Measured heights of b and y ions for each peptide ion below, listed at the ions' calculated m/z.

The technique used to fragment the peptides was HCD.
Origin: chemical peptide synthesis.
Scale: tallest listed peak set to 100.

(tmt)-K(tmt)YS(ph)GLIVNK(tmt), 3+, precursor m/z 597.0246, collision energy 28
{294.218, 11} = b1++;
{295.197, 3} = y3++;
{375.749, 20} = b2++;
{376.276, 18} = y1;
{459.249, 13} = b3++;
{487.759, 7} = b4++;
{490.319, 66} = y2;
{544.301, 72} = b5++;
{589.387, 100} = y3;
{600.843, 84} = b6++;
{650.378, 22} = b7++;
{702.471, 47} = y4;
{707.399, 6} = b8++;
{815.555, 6} = y5;
{872.577, 29} = y6

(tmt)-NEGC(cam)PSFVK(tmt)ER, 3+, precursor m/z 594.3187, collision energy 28
{175.119, 97} = y1;
{304.162, 5} = y2;
{331.213, 3} = y3++;
{344.213, 16} = b1;
{380.748, 7} = y4++;
{454.282, 9} = y5++;
{473.256, 35} = b2;
{530.277, 19} = b3;
{546.324, 37} = y7++;
{626.339, 5} = y8++;
{654.850, 56} = y9++;
{661.419, 5} = y3;
{690.308, 47} = b4;
{719.372, 18} = y10++;
{739.397, 13} = b9++;
{760.488, 4} = y4;
{803.919, 100} = b10++;
{874.393, 7} = b6;
{907.556, 4} = y5;
{1021.461, 6} = b7;
{1091.641, 6} = y7

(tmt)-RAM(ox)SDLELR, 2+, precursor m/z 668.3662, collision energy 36
{175.119, 55} = y1;
{288.203, 100} = y2;
{386.271, 12} = b1;
{403.705, 3} = b5++;
{417.246, 2} = y3;
{457.308, 2} = b2;
{524.768, 5} = b7++;
{530.330, 61} = y4;
{581.310, 2} = b8++;
{604.344, 1} = b3;
{645.357, 11} = y5;
{732.389, 7} = y6;
{806.403, 14} = b5;
{919.487, 1} = b6;
{950.461, 3} = y8;
{1048.529, 16} = b7;
{1161.614, 4} = b8

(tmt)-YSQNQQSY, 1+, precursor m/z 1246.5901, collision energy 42
{182.081, 6} = y1;
{269.113, 3} = y2;
{393.234, 100} = b1;
{480.266, 76} = b2;
{608.324, 48} = b3;
{722.367, 43} = b4;
{850.426, 14} = b5;
{978.484, 2} = b6

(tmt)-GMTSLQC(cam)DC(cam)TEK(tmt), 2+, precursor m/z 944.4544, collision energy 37
{287.192, 28} = b1;
{376.276, 100} = y1;
{418.232, 33} = b2;
{505.318, 25} = y2;
{519.280, 33} = b3;
{606.312, 49} = b4;
{719.396, 38} = b5;
{766.397, 59} = y4;
{847.455, 35} = b6;
{881.424, 26} = y5;
{1007.485, 9} = b7;
{1041.454, 25} = y6;
{1122.512, 31} = b8;
{1282.543, 11} = b9;
{1369.629, 11} = y9;
{1383.590, 12} = b10;
{1470.677, 10} = y10

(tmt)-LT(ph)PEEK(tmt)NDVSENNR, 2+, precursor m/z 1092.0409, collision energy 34
{175.119, 16} = y1;
{289.162, 5} = y2;
{343.254, 23} = b1;
{403.205, 22} = y3;
{524.268, 19} = b2;
{532.247, 5} = y4;
{619.279, 14} = y5;
{652.841, 7} = y9++;
{717.363, 5} = y10++;
{718.348, 69} = y6;
{830.410, 100} = y12++;
{833.375, 8} = y7;
{947.418, 5} = y8;
{1304.676, 14} = y9;
{1433.718, 10} = y10;
{1659.814, 62} = y12

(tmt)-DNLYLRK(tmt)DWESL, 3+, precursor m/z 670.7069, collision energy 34
{132.102, 24} = y1;
{219.134, 29} = y2;
{345.197, 100} = b1;
{459.240, 43} = b2;
{502.790, 14} = b6++;
{572.324, 76} = b3;
{638.367, 29} = y8++;
{719.898, 10} = y9++;
{735.387, 43} = b4;
{738.932, 24} = b8++;
{776.440, 14} = y10++;
{833.462, 71} = y11++;
{848.472, 14} = b5;
{1006.541, 14} = y6

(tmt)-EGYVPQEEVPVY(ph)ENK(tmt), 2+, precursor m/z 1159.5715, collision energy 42
{359.213, 24} = b1;
{376.276, 20} = y1;
{416.234, 52} = b2;
{490.319, 17} = y2;
{579.298, 100} = b3;
{619.361, 9} = y3;
{678.366, 37} = b4;
{862.391, 6} = y4;
{903.477, 3} = b6;
{1032.520, 3} = b7;
{1058.512, 16} = y6;
{1157.581, 1} = y7;
{1161.562, 5} = b8;
{1260.631, 1} = b9

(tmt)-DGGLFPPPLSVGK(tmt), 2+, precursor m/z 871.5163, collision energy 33
{345.197, 15} = b1;
{376.276, 10} = y1;
{402.219, 5} = b2;
{415.271, 3} = y6++;
{433.297, 27} = y2;
{459.240, 16} = b3;
{463.797, 19} = y7++;
{512.324, 34} = y8++;
{532.366, 9} = y3;
{572.324, 62} = b4;
{585.858, 2} = y9++;
{619.398, 12} = y4;
{719.393, 100} = b5;
{732.482, 2} = y5;
{816.445, 9} = b6;
{829.534, 12} = y6;
{926.587, 22} = y7;
{1023.640, 61} = y8;
{1170.708, 6} = y9;
{1210.667, 1} = b10;
{1397.835, 1} = y12

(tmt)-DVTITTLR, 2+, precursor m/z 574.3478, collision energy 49
{175.119, 100} = y1;
{288.203, 9} = y2;
{345.197, 89} = b1;
{389.251, 6} = y3;
{444.266, 54} = b2;
{490.298, 6} = y4;
{545.313, 87} = b3;
{603.382, 2} = y5;
{658.397, 16} = b4;
{704.430, 3} = y6;
{803.499, 9} = y7